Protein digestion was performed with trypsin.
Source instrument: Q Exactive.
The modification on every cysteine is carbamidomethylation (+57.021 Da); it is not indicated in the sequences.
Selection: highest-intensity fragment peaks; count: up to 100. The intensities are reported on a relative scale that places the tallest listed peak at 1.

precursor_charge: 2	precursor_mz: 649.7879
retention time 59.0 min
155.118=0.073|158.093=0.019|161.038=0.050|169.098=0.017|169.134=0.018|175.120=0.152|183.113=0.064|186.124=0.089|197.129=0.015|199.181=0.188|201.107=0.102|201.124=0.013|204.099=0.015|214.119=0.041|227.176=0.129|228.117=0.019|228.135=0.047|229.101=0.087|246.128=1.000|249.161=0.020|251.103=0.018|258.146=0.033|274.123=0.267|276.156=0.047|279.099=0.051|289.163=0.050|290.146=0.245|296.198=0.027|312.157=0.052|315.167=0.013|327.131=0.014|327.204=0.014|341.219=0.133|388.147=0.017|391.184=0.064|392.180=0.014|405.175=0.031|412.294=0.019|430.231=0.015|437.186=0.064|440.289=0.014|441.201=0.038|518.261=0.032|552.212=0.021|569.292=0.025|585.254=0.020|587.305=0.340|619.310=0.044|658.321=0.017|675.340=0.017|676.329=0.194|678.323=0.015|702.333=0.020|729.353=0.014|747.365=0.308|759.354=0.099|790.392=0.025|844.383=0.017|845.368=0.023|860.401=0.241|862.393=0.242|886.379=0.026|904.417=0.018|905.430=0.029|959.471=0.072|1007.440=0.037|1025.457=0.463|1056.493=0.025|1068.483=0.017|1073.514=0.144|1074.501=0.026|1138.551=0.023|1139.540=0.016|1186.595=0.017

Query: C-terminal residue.
Residue: arginine (R).

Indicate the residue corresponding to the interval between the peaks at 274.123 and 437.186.
The spacing of 163.063 matches tyrosine (Y), whose residue mass is 163.063.

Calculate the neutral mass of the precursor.
1297.561 Da, i.e. (m/z − 1.00728) × 2.

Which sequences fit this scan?
CLYDAGTLDDR
How sure: 99%

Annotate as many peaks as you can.
- a2, 246.128
- y9, 1025.457
- y7, 747.365
- b2, 274.123
- y2, 290.146
- y8, 862.393
- y6, 676.329
- y1, 175.120
- b3, 437.186
- internal-YD, 279.099
- y5, 619.310
- y9-H2O, 1007.440
- y4, 518.261
- y3, 405.175
- y8-NH3, 845.368
- y10, 1138.551
- b4, 552.212
- y1-NH3, 158.093
- internal-YD-CO, 251.103
- y8-H2O, 844.383
- y6-H2O, 658.321
- y3-NH3, 388.147
- y7-H2O, 729.353
- internal-LYD, 392.180